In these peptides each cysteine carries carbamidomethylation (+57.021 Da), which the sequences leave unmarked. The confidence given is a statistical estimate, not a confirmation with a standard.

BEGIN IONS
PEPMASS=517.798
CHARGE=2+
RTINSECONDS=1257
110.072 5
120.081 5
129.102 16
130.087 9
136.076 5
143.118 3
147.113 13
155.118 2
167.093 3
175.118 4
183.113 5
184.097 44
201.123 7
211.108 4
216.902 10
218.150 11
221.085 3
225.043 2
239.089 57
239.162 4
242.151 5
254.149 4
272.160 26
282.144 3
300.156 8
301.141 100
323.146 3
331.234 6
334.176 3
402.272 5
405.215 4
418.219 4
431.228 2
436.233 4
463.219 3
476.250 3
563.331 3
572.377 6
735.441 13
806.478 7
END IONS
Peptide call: K[+100.0160]AYGLALAK
Est. probability: 99%
Calculated mass: 1033.5808 Da | Explained intensity: 36% | Cleavages seen: 7 of 8 | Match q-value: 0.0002 | Protein: Transketolase (Tkt, P40142) | Position in protein: 319-327 | Protein's organism: Mus musculus | Neutral mass: 1033.581 Da | Residues the ladder does not order: G4-L5
Assignments:
mz,ion
129.10,y1-H2O
130.09,y1-NH3
136.08,Y immonium
147.11,y1
201.12,a1
218.15,y2
242.15,int(GLA)
272.16,a2
282.14,b2-H2O
300.16,b2
331.23,y3
334.18,int(YGL)
402.27,y4
405.22,int(AYGL)
436.23,b8-NH3²⁺
463.22,b3
572.38,y6
735.44,y7
806.48,y8

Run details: The biological material was derived from Mus musculus. Brain tissue lysed in urea buffer with nicotinamide and trichostatin A, trypsin-digested, succinyllysine peptides enriched with antibody beads, C18 ZipTip desalting; EASY-nLC 1200 reverse-phase gradient, Q Exactive HF(-X) data-dependent HCD, label-free quantification. Experimental condition: strain: C57BL/6; material: brain tissue; treatment: sham (saline injection); time: 3 days after surgery; extract: succinyllysine-enriched peptides. Proteolysis: trypsin. The instrument was Q Exactive HF, and the fragmentation method was HCD.